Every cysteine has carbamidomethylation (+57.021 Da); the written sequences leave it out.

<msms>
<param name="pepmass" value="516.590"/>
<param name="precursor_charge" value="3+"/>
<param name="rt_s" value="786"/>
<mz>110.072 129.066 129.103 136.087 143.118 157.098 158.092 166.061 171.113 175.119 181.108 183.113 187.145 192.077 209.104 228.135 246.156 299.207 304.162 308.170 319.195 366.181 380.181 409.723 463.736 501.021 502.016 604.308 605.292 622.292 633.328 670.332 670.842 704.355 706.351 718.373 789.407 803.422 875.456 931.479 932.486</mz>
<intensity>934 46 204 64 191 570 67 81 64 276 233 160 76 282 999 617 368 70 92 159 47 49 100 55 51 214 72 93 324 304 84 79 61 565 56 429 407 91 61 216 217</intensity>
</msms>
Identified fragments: imm(H) at 110.072; y1-NH3+ at 158.092; y1+ at 175.119; a2+ at 181.108; b2+ at 209.104; y2+ at 246.156; b3+ at 308.170; b7++ at 380.181; y8++ at 463.736; y5+ at 605.292; b6+ at 622.292; y12++ at 670.332; y6+ at 718.373; y7+ at 789.407
Proposed peptide: AHVEANHAIETEAR
Estimated confidence: confident
Close rivals: none found
Mods: none | Cleavages seen: 8 of 13 | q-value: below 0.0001 | Organism: Paracoccus denitrificans | Observed mass: 1546.748 Da | Stretches of unproven order: A1-H2, E4-N6, E10-E12

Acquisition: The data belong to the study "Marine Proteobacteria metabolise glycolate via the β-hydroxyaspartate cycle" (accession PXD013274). The sample originates from Paracoccus denitrificans PD1222. Experimental condition: strain: PD1222; material: cells; time: mid-exponential phase; extract: SDS lysate, tryptic peptides (SP3). The proteins were cleaved with trypsin. The spectra were recorded on Q Exactive.